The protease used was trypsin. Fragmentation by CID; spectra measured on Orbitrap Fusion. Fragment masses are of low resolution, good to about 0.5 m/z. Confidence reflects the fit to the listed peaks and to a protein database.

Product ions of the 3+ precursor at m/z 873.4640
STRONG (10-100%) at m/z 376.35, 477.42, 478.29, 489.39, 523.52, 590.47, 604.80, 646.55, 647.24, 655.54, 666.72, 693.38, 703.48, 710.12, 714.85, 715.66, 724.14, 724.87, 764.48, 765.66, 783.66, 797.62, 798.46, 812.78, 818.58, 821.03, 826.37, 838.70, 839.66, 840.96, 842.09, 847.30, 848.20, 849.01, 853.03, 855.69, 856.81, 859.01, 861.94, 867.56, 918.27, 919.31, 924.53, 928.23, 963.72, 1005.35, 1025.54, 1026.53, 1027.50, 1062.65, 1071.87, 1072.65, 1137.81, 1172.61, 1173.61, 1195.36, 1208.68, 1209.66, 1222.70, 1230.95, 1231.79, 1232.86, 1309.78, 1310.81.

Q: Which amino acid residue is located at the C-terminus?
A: Residue: lysine (K).

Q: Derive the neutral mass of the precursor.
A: Multiplying (m/z − 1.00728) by 3 gives a neutral mass of 2617.370 Da.

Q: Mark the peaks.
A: 1071.87 (b14^2); 477.42 (y2); 724.14 (b8^2); 797.62 (b9^2); 1025.54 (y7); 655.54 (y9^2 or b7^2); 924.53 (y6); 963.72 (b12^2); 693.38 (y4); 1172.61 (y8); 848.20 (b10^2); 376.35 (y1); 1026.53 (y7 isotope); 1173.61 (y8 isotope); 1062.65 (b14-18^2); 604.80 (b6^2); 764.48 (y5); 646.55 (y9-18^2 or b7-18^2); 1309.78 (b7); 928.23 (b11^2); 714.85 (b14^3 or b8-18^2); 1137.81 (y15^2); 1208.68 (b6); 478.29 (y2 isotope); 523.52 (b5^2); 1310.81 (b7 isotope); 1209.66 (b6 isotope); 867.56 (parent-18^3)

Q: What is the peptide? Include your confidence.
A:
1. (tmt)-DTK(tmt)EIYTHFTC(cam)ATDTK(tmt) | near certain

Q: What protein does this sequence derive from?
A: Guanine nucleotide-binding protein G(i) subunit alpha-3 (GNAI3, P08754), residues 315 to 330; the same sequence is also encoded elsewhere (other genes: 2).